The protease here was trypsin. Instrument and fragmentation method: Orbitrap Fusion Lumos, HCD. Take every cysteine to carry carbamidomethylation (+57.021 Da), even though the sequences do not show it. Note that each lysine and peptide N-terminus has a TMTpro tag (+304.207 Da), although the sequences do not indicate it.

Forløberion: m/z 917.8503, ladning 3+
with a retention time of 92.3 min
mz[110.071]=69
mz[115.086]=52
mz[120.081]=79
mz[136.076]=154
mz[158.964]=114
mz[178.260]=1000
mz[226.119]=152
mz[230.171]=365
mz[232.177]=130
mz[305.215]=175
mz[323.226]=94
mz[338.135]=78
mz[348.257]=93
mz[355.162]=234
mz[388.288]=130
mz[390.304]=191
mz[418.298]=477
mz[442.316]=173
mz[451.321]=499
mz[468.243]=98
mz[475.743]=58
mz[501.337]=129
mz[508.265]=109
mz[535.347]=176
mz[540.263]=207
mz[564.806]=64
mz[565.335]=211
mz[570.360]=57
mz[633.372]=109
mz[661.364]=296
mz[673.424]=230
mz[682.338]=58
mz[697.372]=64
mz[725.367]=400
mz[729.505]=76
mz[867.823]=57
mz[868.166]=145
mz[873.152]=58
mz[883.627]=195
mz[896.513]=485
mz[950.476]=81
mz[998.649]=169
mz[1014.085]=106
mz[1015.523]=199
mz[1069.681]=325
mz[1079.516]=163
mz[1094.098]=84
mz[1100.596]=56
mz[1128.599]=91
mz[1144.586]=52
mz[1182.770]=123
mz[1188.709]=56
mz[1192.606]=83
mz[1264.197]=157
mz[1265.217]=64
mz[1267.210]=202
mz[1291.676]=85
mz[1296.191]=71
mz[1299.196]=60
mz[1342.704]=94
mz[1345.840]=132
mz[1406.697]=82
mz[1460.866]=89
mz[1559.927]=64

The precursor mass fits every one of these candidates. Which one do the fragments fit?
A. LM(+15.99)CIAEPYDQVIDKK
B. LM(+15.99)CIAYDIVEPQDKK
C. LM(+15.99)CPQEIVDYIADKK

C, i.e. LM(+15.99)CPQEIVDYIADKK. The b and y ion matches total 9 for A, 9 for B and 21 for C.

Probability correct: 0.99
Fragment assignments: 451.32 is y1, 883.63 is y2, 442.32 is y2++, 998.65 is y3, 1069.68 is y4, 535.35 is y4++, 1182.77 is y5, 1345.84 is y6, 673.42 is y6++, 1460.87 is y7, 1559.93 is y8, 1014.09 is y12++, 1094.10 is y13++, 418.30 is b1, 565.34 is b2, 725.37 is b3, 950.48 is b5, 1079.52 is b6, 1192.61 is b7, 1291.68 is b8, 1406.70 is b9, 501.34 is b2-CH4SO, 661.36 is b3-CH4SO, 1015.52 is b6-CH4SO, 1128.60 is b7-CH4SO, 1342.70 is b9-CH4SO, 390.30 is a1, 697.37 is a3, 896.51 is p-CH4SO+++, 226.12 is int PQ, 355.16 is int PQE, 468.24 is int PQEI, 682.34 is int PQEIVD, 136.08 is imm(Y), 305.22 is intact tag